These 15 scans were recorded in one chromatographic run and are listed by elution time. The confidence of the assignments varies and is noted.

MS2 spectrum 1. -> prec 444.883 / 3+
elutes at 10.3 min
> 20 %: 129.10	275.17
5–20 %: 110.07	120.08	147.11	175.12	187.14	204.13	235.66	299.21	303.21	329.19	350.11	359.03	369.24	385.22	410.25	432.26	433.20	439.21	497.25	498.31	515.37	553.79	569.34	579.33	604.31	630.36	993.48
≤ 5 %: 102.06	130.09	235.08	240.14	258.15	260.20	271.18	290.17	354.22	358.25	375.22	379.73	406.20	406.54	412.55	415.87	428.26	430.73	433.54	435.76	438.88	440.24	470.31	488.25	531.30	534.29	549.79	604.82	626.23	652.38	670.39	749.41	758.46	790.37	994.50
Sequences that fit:
1. N(-nh3)HDFEKFEKR | 75%
Measured neutral mass: 1331.627 Da
Ion assignments: y4 (579.33), prec-NH3^3 (439.21), y3 (432.26), y1 (175.12), immonium F (120.08), y2 (303.21), immonium H (110.07), b3 (350.11), y4^2 (290.17), prec-H2O^3 (438.88), b5 (626.23), y5^2 (354.22), y9^3 (412.55), y8^2 (549.79), b2 (235.08), immonium E (102.06)

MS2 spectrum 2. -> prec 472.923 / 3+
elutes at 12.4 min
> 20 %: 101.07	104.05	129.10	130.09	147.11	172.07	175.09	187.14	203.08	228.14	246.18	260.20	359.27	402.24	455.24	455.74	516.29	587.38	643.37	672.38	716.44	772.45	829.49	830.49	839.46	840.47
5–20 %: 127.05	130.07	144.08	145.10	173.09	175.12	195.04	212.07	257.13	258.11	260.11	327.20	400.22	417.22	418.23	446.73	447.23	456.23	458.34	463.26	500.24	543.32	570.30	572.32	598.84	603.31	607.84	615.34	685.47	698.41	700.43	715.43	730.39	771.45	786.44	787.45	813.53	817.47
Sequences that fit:
1. MAEGAQLAVKP(ox)SAK | 25%
Measured neutral mass: 1415.747 Da
Ion assignments: y1-H2O (129.10), y1 (147.11), immonium M (104.05), a2 (175.09), y7 (716.44), y13^2 (643.37), y1-NH3 (130.09), immonium Q (101.07), b2 (203.08), y7-H2O (698.41), internal AEG (258.11), y11^2 (543.32), y4 (418.23), y4-H2O (400.22), y12^2 (607.84), y12-H2O^2 (598.84), internal GAQ (257.13)

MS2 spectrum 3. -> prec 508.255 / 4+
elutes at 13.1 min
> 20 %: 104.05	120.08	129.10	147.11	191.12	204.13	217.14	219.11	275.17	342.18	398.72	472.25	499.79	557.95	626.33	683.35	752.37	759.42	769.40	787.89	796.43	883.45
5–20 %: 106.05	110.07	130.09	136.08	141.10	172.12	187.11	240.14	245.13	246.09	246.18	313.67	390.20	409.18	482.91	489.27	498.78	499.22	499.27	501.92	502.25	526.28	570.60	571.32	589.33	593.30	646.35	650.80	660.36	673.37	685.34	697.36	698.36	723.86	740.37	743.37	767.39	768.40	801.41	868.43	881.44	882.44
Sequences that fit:
1. MINPAGPTH(ox)GHEIRPSDGK | 15%
2. MINPAGPTHGH(ox)EIRPSDGK | 15%
The peaks do not settle the modification site.
Measured neutral mass: 2028.991 Da
Ion assignments, taking the likeliest candidate: y1-H2O (129.10), a2 (217.14), y14^2 (752.37), immonium M (104.05), y16^3 (557.95), y1 (147.11), y2 (204.13), y15^2 (787.89), y13^2 (723.86), y14^3 isotope (502.25), y2-NH3 (187.11), y14^3 (501.92), y1-NH3 (130.09), y14-H2O^2 (743.37), y13^3 (482.91), b2 (245.13), immonium H (110.07), internal GPTH(ox) (409.18)

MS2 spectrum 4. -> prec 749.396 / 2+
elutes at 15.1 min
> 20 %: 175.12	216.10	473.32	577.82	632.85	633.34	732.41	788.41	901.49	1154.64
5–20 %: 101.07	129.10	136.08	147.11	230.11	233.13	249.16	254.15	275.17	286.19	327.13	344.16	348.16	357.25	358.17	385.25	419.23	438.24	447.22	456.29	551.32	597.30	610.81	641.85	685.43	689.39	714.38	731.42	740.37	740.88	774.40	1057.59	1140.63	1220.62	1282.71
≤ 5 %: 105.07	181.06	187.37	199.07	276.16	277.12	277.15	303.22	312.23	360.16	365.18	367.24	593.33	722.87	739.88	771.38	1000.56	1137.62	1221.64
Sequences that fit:
1. SQQPGVLPE(me)NMKR | 80%
Measured neutral mass: 1496.777 Da
Ion assignments: y10 (1154.64), y1 (175.12), y10^2 (577.82), y6 (788.41), b2 (216.10), y11-NH3^2 (633.34), y7 (901.49), y11-H2O^2 (632.85), immonium Q (101.07), b3 (344.16), prec-NH3^2 (740.88), y9 (1057.59), y2-NH3 (286.19), internal PGV (254.15), y11 (1282.71), b3-NH3 (327.13), y11^2 (641.85), b6 (597.30), y8 (1000.56), y10-NH3 (1137.62), y2 (303.22), b2-NH3 (199.07), y6-NH3 (771.38), internal PGVL (367.24)

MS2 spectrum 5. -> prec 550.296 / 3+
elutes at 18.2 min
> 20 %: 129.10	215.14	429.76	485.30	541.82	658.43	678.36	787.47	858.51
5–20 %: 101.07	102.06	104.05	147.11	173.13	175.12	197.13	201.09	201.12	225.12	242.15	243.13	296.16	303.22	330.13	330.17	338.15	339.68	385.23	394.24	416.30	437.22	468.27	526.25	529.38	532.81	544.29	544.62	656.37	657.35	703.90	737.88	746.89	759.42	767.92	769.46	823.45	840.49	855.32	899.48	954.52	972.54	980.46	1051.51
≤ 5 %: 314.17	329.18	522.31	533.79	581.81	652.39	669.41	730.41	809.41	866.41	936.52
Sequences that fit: no peptide assigned
Measured neutral mass: 1647.866 Da

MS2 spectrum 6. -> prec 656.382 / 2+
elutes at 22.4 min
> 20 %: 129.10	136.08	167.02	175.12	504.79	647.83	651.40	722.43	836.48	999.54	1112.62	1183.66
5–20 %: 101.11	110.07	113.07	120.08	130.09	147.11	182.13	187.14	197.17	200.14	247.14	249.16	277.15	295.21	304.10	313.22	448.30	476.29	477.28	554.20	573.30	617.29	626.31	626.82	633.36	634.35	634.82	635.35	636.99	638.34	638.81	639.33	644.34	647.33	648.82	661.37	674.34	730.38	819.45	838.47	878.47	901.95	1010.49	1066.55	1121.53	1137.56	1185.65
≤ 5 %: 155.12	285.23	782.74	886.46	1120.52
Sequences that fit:
1. KALYNAPLH(ox)LR | 60%
2. KALYNAP(ox)LHLR | 10%
The peaks do not settle the modification site.
Measured neutral mass: 1310.749 Da
Ion assignments, taking the likeliest candidate: y5 (651.40), y7 (836.48), y8 (999.54), y6 (722.43), y9 (1112.62), y10 (1183.66), immonium Y (136.08), y1 (175.12), b4 (476.29), b3 (313.22), b5-NH3 (573.30), internal LY-CO (249.16), b3-H2O (295.21), b2 (200.14), b6 (661.37), a1 (101.11), immonium H (110.07), b6-NH3 (644.34), y7-NH3 (819.45), internal PLH(ox)L (477.28), internal LY (277.15), b2-H2O (182.13), a3 (285.23)

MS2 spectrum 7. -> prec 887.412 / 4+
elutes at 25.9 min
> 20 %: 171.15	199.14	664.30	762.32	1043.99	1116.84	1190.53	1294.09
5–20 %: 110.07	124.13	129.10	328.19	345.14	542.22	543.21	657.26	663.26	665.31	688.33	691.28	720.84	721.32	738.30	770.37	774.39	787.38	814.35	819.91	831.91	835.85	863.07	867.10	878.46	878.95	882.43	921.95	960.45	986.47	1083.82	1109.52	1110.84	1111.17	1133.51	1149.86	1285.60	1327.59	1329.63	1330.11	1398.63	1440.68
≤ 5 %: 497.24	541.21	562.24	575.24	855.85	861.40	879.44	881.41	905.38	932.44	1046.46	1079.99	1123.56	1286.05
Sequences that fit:
1. VVVN(-nh3)GNADHAPGNTMDEGFVVIHGSSGDVTGHSMR | 35%
2. VVVNGN(-nh3)ADHAPGNTMDEGFVVIHGSSGDVTGHSMR | 35%
The peaks do not settle the modification site.
Measured neutral mass: 3545.619 Da
Ion assignments, taking the likeliest candidate: a2 (171.15), y33^3 (1116.84), b2 (199.14), y25^2 (1294.09), y12 (1190.53), y20^2 (1043.99), y13^2 (664.30), y13 (1327.59), y32^3 (1083.82), y18^2 (921.95), b27^3 (882.43), y19^2 (986.47), y34^3 (1149.86), y14^2 (720.84), y15^2 (770.37), b14 (1329.63), y21^2 (1109.52), b10 (960.45), b14^2 (665.31), y7 (787.38), y14 (1440.68), y6 (688.33), y25^3 (863.07), immonium H (110.07), y16^2 (819.91), y11 (1133.51), b26-H2O^2 (1285.60), y27^3 (932.44), y10 (1046.46)

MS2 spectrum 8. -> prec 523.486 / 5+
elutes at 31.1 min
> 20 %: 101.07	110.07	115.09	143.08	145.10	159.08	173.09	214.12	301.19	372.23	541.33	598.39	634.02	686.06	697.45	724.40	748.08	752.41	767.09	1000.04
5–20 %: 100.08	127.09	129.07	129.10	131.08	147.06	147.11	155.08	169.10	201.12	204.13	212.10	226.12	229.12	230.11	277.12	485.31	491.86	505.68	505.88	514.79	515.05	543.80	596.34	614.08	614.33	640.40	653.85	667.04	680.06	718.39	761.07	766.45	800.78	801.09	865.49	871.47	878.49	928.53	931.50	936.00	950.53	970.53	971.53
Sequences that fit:
1. AAATGADGVGLLRAE(me)HMILGTGVHPGK | 45%
2. AAATGADGVGLLR(me)AEHMILGTGVHPGK | 30%
3. AAATGAD(me)GVGLLRAEHMILGTGVHPGK | 5%
The peaks do not settle the modification site.
Measured neutral mass: 2612.394 Da
Ion assignments, taking the likeliest candidate: y21^3 (724.40), y23^3 (767.09), y3 (301.19), b2 (143.08), a2 (115.09), y20^3 (686.06), y18^3 (634.02), immonium H (110.07), y22^3 (748.08), internal AT (173.09), internal AT-CO (145.10), internal TG (159.08), internal GA-CO (101.07), b3 (214.12), y8 (752.41), internal GA (129.07), y1-H2O (129.10), y9 (865.49), y19^3 (667.04), y2 (204.13), y1 (147.11), b19^2 (931.50), internal TG-CO (131.08), y18^2 (950.53), internal PG (155.08), internal PG-CO (127.09), internal ATG-H2O (212.10), internal ATG (230.11)

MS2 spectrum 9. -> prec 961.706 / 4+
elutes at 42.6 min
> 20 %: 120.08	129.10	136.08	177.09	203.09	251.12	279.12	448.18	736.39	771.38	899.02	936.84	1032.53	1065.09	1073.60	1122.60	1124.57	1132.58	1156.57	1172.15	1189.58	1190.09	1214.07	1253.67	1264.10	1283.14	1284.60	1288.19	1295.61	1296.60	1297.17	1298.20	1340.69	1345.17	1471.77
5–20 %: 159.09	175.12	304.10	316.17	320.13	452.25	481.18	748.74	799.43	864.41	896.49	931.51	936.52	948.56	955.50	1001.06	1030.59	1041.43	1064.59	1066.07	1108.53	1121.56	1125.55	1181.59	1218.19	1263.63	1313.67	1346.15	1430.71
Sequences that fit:
1. MFSDPFSTAGLVYDPSM(ox)TTGFRYEVLDVMEHKR picked at isotope +1 | 70%
2. MFSDPFSTAGLVYDPSMTTGFRYEVLDVM(ox)EHKR picked at isotope +1 | 10%
3. MFSDPFSTAGLVYDP(ox)SMTTGFRYEVLDVMEHKR picked at isotope +1 | 10%
The peaks do not settle the modification site.
Source protein: Fructose-1,6-bisphosphate aldolase/phosphatase (fbp, Q6M0F4); Measured neutral mass: 3842.795 Da (M+1 peak)
Ion assignments, taking the likeliest candidate: y19^2 (1156.57), y21^2 (1295.61), immonium Y (136.08), a2 (251.12), y19^3 (771.38), y19-CH4SO^2 (1124.57), immonium F (120.08), y20^2 (1214.07), b2 (279.12), b10 (1041.43), y6 (799.43), b4 (481.18), y1 (175.12)

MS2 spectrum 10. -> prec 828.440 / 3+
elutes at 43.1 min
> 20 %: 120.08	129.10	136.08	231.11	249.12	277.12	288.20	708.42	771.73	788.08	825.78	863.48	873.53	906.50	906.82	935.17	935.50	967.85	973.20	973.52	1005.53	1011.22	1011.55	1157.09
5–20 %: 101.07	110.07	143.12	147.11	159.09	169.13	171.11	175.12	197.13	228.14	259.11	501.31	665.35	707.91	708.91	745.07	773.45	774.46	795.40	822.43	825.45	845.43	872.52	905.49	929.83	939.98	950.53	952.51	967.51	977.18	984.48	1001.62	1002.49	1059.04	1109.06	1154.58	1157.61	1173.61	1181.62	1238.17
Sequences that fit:
1. VAPVIDENDKLIGIITDYDVMK plus a sodium ion in place of a proton (+21.982 Da), site not determined | 40%
Measured neutral mass: 2482.298 Da
Ion assignments: y1-H2O (129.10), y20^3 (771.73), y20^2 (1157.09), immonium Y (136.08), y18^2 (1059.04), a2 (143.12), y17^2 (1002.49), b12^2 (665.35), b2 (171.11), y8 (984.48), y1 (147.11), y10 (1154.58), prec-H2O^3 (822.43)

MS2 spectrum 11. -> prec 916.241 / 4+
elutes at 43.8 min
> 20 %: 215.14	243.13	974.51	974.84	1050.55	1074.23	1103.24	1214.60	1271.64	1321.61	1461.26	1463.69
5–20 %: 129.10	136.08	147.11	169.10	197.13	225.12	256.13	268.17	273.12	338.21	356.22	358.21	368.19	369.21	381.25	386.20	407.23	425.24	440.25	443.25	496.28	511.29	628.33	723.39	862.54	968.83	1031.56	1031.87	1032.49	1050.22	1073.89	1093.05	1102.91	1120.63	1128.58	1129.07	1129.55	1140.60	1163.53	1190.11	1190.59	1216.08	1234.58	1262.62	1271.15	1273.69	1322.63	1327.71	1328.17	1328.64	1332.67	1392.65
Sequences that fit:
1. EILSAGGIPAVIIGDAP(ox)GIKDKDAMAEEGLGYVLIK with a sodium ion in place of a proton (+21.982 Da); the site is not settled | 20%
2. EILSAGGIPAVIIGDAPGIKDKDAM(ox)AEEGLGYVLIK + a sodium ion in place of a proton (+21.982 Da) (site open) | 20%
The peaks do not settle the modification site.
Measured neutral mass: 3660.935 Da
Ion assignments, taking the likeliest candidate: y28^3 isotope (974.84), a2 (215.14), b2 (243.13), y28^3 (974.51), y31^3 isotope (1050.55), b26^2 (1271.64), y23^2 (1214.60), y33^3 isotope (1103.24), y28^2 (1461.26), y32^3 isotope (1074.23), y25^2 (1327.71), y24^2 (1271.15), y1-H2O (129.10), y31^3 (1050.22), internal IPAV (381.25), internal GIP (268.17), y21^2 (1128.58), b3 (356.22), b4-H2O (425.24), b3-H2O (338.21), y20^2 (1093.05), internal PA (169.10), y33^3 (1102.91), internal SAGG (273.12), y1 (147.11), y32^3 (1073.89), b2-H2O (225.12), y8 (862.54), b4 (443.25), y34^3 (1140.60), b5-H2O (496.28), immonium Y (136.08), y24-NH3^2 (1262.62), y10 (1120.63), b7 (628.33)

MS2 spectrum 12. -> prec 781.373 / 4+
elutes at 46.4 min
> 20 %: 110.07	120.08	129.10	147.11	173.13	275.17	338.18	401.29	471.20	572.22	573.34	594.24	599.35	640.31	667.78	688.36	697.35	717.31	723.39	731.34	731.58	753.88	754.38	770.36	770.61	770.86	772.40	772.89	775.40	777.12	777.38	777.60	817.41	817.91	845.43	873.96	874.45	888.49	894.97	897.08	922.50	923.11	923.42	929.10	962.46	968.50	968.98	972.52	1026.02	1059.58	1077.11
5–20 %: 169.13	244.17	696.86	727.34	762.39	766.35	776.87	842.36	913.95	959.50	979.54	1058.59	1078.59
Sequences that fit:
1. TVHPPLEEMDFVEDYARDLVEPLNGAK, carrying a potassium ion in place of a proton (+37.956 Da) at an undetermined site | 40%
Measured neutral mass: 3121.463 Da
Ion assignments: b10^2 (594.24), y24^3 (929.10), y15^2 (845.43), b3 (338.18), y1-H2O (129.10), b11^2 (667.78), y6 (599.35), immonium H (110.07), y13^2 (723.39), y25^4 (731.34), prec-NH3^4 (777.12), y17^2 (968.50), y25^4 isotope (731.58), y1 (147.11), b12^2 (717.31), immonium F (120.08), a2 (173.13), y14-NH3^2 isotope (772.89), y3 (275.17), y18^2 (1026.02), y14-NH3^2 (772.40), y17-H2O^2 (959.50), prec-H2O^4 (776.87)

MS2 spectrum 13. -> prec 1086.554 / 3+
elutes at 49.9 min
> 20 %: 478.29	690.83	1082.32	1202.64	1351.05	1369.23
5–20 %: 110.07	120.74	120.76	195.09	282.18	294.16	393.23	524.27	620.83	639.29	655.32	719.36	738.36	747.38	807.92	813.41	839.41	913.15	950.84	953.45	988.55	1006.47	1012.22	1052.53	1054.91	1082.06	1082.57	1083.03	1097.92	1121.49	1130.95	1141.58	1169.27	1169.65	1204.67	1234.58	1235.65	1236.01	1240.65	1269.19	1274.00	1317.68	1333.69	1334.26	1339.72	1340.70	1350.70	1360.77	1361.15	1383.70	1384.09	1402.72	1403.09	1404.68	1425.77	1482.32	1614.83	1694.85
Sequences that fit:
1. LADIEAEAKEAVVMTAPIAVLDSEASLDAADK picked at isotope +1 | 80%
2. LAEIDAEAKEAVVMTAPIAVLDSEASLDAADK picked at isotope +1 | 10%
More than one sequence is compatible with the scan.
Measured neutral mass: 3256.640 Da (M+1 peak)
Ion assignments, taking the likeliest candidate: y16 (1614.83), y12 (1234.58), y11 (1121.49), b10-H2O (1052.53), b12 (1240.65), y16^2 (807.92), b5-H2O (524.27), y10 (1006.47), b13 (1339.72), y14 (1404.68), b11 (1141.58), b12^2 (620.83), y7 (719.36), b8 (813.41)

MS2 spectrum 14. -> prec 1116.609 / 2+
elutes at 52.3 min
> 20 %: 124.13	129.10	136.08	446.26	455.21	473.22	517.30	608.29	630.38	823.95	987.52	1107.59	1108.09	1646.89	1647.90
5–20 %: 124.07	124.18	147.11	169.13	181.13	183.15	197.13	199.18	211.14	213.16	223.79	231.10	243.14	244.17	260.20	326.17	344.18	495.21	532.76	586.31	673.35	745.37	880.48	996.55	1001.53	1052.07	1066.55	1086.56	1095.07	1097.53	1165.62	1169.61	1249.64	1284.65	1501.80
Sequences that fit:
1. ELTELPVEELAEKVIAGEIK, carrying a sodium ion in place of a proton (+21.982 Da) at an undetermined site | 90%
Source protein: Large ribosomal subunit protein uL30 (rpl30, Q6LXD2); Measured neutral mass: 2231.203 Da
Ion assignments: prec-NH3^2 (1108.09), prec-H2O^2 (1107.59), y1-H2O (129.10), y15 isotope (1647.90), b4 (473.22), y15 (1646.89), y5 (517.30), b4-H2O (455.21), y4 (446.26), y6 (630.38), y15^2 (823.95), b3 (344.18), y19^2 (1052.07), internal LP (211.14), y16^2 (880.48), y1 (147.11), b5 (586.31), b2 (243.14), internal LP-CO (183.15), internal TE (231.10), internal VI (213.16), internal PV (197.13), y2 (260.20), internal PV-CO (169.13), b3-H2O (326.17)

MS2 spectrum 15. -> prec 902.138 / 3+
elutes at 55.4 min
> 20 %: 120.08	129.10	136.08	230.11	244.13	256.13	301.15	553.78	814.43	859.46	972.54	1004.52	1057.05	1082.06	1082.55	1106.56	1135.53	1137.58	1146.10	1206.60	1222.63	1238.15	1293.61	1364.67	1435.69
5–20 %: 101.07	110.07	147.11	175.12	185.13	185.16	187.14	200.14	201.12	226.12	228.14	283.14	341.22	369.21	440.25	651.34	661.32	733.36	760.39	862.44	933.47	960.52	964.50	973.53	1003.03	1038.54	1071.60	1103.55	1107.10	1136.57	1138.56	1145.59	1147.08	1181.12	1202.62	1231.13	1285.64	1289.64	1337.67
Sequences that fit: no peptide assigned
Measured neutral mass: 2703.392 Da

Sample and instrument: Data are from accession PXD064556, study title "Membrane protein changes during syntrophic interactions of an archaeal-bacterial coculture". Species in the dataset: Nitratidesulfovibrio vulgaris str. Hildenborough and Methanococcus maripaludis S2. Enzyme used for proteolysis: trypsin. Fragmentation by HCD; spectra measured on Orbitrap Exploris 480.